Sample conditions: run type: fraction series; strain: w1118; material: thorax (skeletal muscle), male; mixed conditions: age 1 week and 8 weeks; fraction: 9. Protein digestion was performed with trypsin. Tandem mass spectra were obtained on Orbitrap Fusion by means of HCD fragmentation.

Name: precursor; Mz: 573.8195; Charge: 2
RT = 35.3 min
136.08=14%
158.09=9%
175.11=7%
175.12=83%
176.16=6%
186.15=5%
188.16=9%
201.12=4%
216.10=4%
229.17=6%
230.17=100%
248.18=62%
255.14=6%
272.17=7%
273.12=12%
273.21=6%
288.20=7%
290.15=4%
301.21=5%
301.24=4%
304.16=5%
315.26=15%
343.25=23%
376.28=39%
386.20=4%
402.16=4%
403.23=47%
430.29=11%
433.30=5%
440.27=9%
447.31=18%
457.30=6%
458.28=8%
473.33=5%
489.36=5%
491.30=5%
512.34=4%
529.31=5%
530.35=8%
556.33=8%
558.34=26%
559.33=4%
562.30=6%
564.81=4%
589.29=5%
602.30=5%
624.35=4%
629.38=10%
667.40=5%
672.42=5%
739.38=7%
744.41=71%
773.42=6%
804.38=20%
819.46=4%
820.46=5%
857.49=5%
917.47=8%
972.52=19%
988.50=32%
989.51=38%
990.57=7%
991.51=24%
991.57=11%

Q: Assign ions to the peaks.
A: y1 +R (175.12), y2 +D (290.15), y3 +I (403.23), y5 +AD (589.29), y7 +SQ (804.38), b1 +[TMT6plex]-L (343.25), b2 +S (430.29), b3 +Q (558.34), b4 +A (629.38), b5 +D (744.41), b6 +I (857.49), b7 +D (972.52), y1-NH3 (158.09), y2-NH3 (273.12), y3-NH3 (386.20), a1 (315.26), a3 (530.35), prec-H2O++ (564.81), int. SQ (216.10), int. SQAD (402.16), cleaved tag (230.17)

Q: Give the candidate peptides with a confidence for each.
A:
- [TMT6plex]-LSQADIDR - firm, 99%

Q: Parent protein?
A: Heat shock protein 68 (Hsp68, O97125), residues 508 to 515.

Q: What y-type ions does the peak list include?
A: y1, y2, y3, y5 and y7.